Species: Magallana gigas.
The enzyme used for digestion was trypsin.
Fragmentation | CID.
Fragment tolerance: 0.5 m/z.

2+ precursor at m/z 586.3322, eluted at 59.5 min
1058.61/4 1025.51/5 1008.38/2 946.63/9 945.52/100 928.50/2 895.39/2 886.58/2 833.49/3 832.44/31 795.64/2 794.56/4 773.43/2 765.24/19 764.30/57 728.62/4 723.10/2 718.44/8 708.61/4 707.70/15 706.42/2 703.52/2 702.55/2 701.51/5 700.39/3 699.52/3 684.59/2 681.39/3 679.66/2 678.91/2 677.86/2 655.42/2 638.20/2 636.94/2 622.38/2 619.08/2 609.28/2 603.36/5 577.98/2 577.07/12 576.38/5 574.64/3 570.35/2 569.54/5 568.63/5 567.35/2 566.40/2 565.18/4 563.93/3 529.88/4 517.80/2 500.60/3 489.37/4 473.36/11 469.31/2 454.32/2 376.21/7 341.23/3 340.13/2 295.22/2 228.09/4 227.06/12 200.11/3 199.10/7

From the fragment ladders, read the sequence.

The 2+ precursor at m/z 586.3322 corresponds to a neutral mass of 1170.650 Da.

Start at 19.018 (water plus a proton) and follow the y series from the C-terminus:
y? 603.36: +584.34 = a gap, left open
y? 718.44: +115.08 = D
y? 832.44: +114.00 = N
y? 945.52: +113.08 = L/I
y? 1058.61: +113.09 = L/I
Step from the final y ion to the whole peptide (MH+): 113.05 = L/I

b ladder as read from the N-terminus, with a proton (1.007) as the base:
b2 227.06: +226.05 = a gap that may be E + P, or L/I + L/I (this step gives no order)
b4 454.32: +227.26 = a gap that may be A + R, or K/Q + V, or L/I + N (this step gives no order)
b? 1025.51: +571.19 = a gap, left open
Last b -> MH+ - H2O (whole peptide): 128.14 = K/Q

Given the precursor mass, the b ion at 1025.51 and the y ion at 603.36 break bonds that are 456.21 apart: a gap, left open

That gives LLLND<gap 456.21>(K/Q); these steps do not settle the rest. Each L may be isoleucine.

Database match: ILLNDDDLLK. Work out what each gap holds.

DDLL weighs 456.222, for the gap of 456.21.
Peptide mass: 1170.650 Da (calculated).

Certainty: 99%
Peak identities: 227.06 -> b_2, 454.32 -> b_4, 473.36 -> y_8++, 529.88 -> y_9++, 577.07 -> parent-H2O++, 603.36 -> y_5, 700.39 -> y_6-H2O, 718.44 -> y_6, 832.44 -> y_7, 833.49 -> y_7 isotope, 895.39 -> b_8-NH3, 945.52 -> y_8, 946.63 -> y_8 isotope, 1025.51 -> b_9, 1058.61 -> y_9